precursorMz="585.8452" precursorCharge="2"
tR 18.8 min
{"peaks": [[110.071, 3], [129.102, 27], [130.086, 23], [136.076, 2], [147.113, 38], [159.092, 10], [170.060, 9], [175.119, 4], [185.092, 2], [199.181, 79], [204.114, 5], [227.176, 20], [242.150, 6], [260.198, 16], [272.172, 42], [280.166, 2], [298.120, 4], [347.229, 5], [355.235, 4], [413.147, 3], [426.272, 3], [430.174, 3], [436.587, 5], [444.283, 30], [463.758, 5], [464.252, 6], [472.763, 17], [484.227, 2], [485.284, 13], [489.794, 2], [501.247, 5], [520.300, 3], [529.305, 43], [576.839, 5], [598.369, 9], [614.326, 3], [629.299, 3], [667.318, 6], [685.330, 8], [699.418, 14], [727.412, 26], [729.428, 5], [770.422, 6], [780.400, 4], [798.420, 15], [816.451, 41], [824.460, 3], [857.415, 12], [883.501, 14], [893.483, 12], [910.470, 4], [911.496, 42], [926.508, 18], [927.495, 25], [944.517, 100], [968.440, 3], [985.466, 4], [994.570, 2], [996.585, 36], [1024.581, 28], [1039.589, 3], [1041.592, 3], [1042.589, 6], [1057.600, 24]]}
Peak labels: 147.113 [y1 +K]; 260.198 [y2 +L]; 347.229 [y3 +S]; 444.283 [y4 +P]; 729.428 [y6 +RE]; 816.451 [y7 +S]; 944.517 [y8 +Q]; 472.763 [y8^2+]; 1057.600 [y9 +I]; 529.305 [y9^2+]; 227.176 [b2 +II]; 355.235 [b3 +Q]; 598.369 [b5 +SR]; 727.412 [b6 +E]; 824.460 [b7 +P]; 911.496 [b8 +S]; 1024.581 [b9 +L]; 129.102 [y1-H2O]; 130.086 [y1-NH3]; 426.272 [y4-H2O]; 926.508 [y8-H2O]; 927.495 [y8-NH3]; 463.758 [y8-H2O^2+]; 464.252 [y8-NH3^2+]; 1039.589 [y9-H2O]; 520.300 [y9-H2O^2+]; 893.483 [b8-H2O]; 199.181 [a2]; 699.418 [a6]; 883.501 [a8]; 996.585 [a9]; 576.839 [precursor-H2O^2+]; 185.092 [internal PS]; 242.150 [internal IQ]; 485.284 [internal IQSR]
Possible sequences:
- IIQSREPSLK [near certain]
Modifications: none; Molecular formula: C51H91N15O16; Calculated monoisotopic mass: 1169.6768 Da; Error: -0.8 ppm; Matched intensity: 81%; Backbone bonds with an ion: 9 of 9; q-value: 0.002; Protein match: Bromodomain-containing protein 4 (BRD4, O60885); Residues: 636-645; Precursor neutral mass: 1169.676 Da; Order taken from the database: none

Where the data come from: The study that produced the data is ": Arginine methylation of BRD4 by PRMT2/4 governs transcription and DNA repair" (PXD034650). Sample: Homo sapiens. Conditions of this sample: strain: HEK293T; material: Myc-BRD4 immunoprecipitate gel band; genotype: overexpression of Myc-BRD4. The peptides come from proteins digested with trypsin. Which instrument and fragmentation? Orbitrap Fusion Lumos and HCD.